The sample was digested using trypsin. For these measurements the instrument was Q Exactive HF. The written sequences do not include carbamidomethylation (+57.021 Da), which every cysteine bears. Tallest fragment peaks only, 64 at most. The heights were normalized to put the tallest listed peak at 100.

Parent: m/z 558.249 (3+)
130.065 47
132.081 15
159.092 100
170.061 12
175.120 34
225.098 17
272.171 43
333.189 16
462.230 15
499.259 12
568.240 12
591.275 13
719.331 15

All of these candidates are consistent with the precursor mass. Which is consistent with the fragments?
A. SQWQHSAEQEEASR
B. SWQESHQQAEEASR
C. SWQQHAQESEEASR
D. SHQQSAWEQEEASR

D. Series b and y, matched ions: 5 for A, 4 for B, 4 for C and 7 for D.

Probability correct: 0.99
Fragment annotation:
159.09	imm. W
175.12	y1
225.10	b2
333.19	y3
719.33	y6
462.23	y4
591.28	y5
568.24	b5